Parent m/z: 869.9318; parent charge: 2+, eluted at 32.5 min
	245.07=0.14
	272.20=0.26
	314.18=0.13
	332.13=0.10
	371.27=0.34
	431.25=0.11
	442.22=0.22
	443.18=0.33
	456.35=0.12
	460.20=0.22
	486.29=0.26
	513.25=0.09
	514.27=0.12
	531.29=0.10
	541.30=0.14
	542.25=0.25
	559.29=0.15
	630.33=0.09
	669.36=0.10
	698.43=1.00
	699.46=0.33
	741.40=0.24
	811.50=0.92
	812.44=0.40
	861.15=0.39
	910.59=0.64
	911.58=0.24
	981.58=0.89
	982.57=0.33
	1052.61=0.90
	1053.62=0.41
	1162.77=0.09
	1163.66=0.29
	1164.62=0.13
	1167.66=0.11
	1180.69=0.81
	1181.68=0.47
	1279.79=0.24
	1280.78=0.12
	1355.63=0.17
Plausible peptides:
1. QSDEVQAAVLPDDVPR - 99%
Mods: none
Formula: C73H119N21O28
Monoisotopic mass: 1737.8533 Da
Share of listed intensity explained: 91%
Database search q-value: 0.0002
Measured neutral mass: 1737.849 Da
Stretches of unproven order: Q1-E4, P11-D12, P15-R16
Fragment ions:
  272.20 y2
  314.18 b3-NH3
  371.27 y3
  442.22 b4-H2O
  443.18 b4-NH3
  460.20 b4
  486.29 y4
  531.29 a5
  541.30 b5-H2O
  542.25 b5-NH3
  559.29 b5
  669.36 b6-H2O
  698.43 y6
  699.46 y6 iso1
  741.40 b7-NH3
  811.50 y7
  812.44 y7 iso1
  861.15 parent-H2O 2+
  910.59 y8
  911.58 y8 iso1
  981.58 y9
  982.57 y9 iso1
  1052.61 y10
  1053.62 y10 iso1
  1163.66 y11-NH3
  1164.62 y11-NH3 iso1
  1180.69 y11
  1181.68 y11 iso1
  1279.79 y12
  1280.78 y12 iso1

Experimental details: Sample details: organism: enrichment culture (Acetobacterium wieringae and Comamonas sp.); material: cells; medium: H2/bicarbonate minimal medium; treatment: no isoprene; time: 10 days. Proteins were proteolysed with trypsin. MS/MS on Orbitrap Fusion Lumos, fragmentation by HCD. Fragment m/z values are accurate only to about 0.5.